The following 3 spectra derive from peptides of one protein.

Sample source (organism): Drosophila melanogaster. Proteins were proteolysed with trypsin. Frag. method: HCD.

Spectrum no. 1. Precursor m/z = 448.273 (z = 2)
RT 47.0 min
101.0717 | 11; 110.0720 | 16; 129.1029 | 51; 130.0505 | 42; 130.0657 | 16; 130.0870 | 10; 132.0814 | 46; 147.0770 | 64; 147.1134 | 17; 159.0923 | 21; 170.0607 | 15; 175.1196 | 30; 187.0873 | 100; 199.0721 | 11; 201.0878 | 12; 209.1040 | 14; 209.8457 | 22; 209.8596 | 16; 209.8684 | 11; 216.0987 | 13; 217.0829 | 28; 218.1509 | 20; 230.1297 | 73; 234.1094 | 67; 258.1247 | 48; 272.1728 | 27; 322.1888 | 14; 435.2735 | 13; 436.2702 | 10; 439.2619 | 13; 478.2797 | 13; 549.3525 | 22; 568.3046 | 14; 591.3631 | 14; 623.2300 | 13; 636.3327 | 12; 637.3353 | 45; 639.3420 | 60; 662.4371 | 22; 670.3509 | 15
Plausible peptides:
1) VKHALISQ 95%
Labelled peaks: 101.07: immonium Q; 110.07: immonium H; 130.05: y1-17; 147.08: y1; 216.10: y2-18; 217.08: y2-17; 234.11: y2; 322.19: int(HAL); 435.27: int(HALI); 436.27: b4; 549.35: b5; 662.44: b6

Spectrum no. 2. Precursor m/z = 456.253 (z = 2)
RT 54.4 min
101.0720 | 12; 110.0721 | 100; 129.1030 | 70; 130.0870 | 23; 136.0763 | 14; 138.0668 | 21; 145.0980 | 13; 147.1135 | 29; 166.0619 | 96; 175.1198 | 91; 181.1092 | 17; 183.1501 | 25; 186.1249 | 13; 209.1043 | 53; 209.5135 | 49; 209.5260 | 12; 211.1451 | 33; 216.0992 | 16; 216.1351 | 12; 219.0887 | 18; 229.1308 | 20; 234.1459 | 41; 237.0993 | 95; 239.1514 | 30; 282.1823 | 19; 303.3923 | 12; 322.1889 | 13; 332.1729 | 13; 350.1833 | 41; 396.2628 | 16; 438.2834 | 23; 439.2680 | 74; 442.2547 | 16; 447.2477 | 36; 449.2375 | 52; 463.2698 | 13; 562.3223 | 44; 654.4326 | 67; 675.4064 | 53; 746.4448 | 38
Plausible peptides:
1) (fo)-HALISQSK 90%
Labelled peaks: 101.07: immonium Q; 110.07: immonium H; 129.10: y1-18; 130.09: y1-17; 138.07: a1; 147.11: y1; 166.06: b1; 209.10: a2; 216.10: int(SQ); 216.14: y2-18; 219.09: b2-18; 234.15: y2; 237.10: b2; 322.19: a3; 332.17: b3-18; 350.18: b3; 447.25: p-18^2; 449.24: y4; 463.27: b4; 562.32: y5; 675.41: y6; 746.44: y7

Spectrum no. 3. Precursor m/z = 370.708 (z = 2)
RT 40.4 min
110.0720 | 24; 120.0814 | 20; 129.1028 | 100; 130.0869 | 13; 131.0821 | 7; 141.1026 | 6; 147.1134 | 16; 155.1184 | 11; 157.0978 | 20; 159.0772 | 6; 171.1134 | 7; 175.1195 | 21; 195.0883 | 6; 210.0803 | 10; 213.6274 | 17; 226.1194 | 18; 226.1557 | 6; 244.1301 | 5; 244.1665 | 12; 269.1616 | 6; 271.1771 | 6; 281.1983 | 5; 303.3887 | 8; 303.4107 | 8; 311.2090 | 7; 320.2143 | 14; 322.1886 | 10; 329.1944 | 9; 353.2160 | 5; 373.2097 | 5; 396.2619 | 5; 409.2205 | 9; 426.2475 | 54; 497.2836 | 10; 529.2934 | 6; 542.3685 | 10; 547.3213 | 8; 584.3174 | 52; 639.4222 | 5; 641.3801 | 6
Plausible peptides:
1) GVSAPPGR 99%
Labelled peaks: 129.10: a2; 131.08: int(SA-28); 157.10: b2; 159.08: int(SA); 175.12: y1; 213.63: y4^2; 226.12: b3-18; 244.13: b3; 329.19: y3; 409.22: y4-17; 426.25: y4; 497.28: y5; 584.32: y6

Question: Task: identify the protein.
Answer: Succinate--CoA ligase [ADP/GDP-forming] subunit alpha, mitochondrial (Scsalpha1, Q94522).

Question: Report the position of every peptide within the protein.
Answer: VKHALISQ (137-144), HALISQSK (139-146), GVSAPPGR (270-277).

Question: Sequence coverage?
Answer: 5% coverage, from 18 of 328 residues.